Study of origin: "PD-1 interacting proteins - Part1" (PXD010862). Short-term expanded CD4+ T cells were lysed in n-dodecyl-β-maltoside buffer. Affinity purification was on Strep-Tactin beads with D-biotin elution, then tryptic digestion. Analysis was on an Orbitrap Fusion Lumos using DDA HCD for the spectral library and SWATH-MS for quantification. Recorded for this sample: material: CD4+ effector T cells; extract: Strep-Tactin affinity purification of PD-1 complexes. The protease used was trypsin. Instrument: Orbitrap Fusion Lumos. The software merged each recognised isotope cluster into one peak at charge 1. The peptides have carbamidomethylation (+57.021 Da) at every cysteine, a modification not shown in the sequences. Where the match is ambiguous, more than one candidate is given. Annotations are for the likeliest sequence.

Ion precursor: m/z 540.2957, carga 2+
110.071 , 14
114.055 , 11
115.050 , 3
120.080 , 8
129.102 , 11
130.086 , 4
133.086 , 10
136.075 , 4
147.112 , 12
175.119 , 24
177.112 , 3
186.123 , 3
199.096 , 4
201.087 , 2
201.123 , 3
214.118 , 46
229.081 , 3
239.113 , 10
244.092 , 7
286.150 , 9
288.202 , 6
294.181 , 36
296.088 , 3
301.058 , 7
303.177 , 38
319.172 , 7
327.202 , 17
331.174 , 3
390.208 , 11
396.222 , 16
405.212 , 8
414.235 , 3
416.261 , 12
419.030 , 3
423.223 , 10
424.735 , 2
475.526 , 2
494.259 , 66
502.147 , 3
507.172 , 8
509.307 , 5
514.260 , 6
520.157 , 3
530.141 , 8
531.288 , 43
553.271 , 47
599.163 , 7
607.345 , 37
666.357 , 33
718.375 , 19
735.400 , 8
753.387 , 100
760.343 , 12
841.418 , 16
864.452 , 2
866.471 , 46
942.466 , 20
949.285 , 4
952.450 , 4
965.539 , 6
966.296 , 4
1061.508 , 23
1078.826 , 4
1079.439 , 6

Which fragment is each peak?
147.112 is y1 +K | 666.357 is y5 | 753.387 is y6 +S | 866.471 is y7 +L | 965.539 is y8 +V | 214.118 is b2 +NV | 327.202 is b3 +L | 414.235 is b4 +S | 129.102 is y1-H2O | 130.086 is y1-NH3 | 424.735 is y7-H2O²⁺ | 396.222 is b4-H2O | 760.343 is b7-NH3 | 186.123 is a2 | 531.288 is p-H2O²⁺ | 120.080 is imm(F)

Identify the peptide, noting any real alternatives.
NVLSDTFRK [0.99]

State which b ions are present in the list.
b2, b3 and b4.